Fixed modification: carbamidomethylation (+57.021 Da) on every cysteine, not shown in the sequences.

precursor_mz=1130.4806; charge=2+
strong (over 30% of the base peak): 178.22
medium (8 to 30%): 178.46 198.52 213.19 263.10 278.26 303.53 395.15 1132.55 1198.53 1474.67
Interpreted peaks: 1198.53 y10, 1474.67 y12 +YL
Peptide call: CHNTEGSYLCTCPAGYTLR (confidence 60%)
Precursor neutral mass: 2258.947 Da

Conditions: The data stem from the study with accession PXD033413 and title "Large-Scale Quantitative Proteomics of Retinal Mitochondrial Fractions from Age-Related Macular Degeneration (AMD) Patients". Species sampled: Homo sapiens. Conditions of this sample: material: retinal pigment epithelium, organelle-enriched fraction; clinical group: early AMD (Minnesota Grading System stage 2). Proteins were cut into peptides with trypsin. Instrument: Orbitrap Fusion Lumos.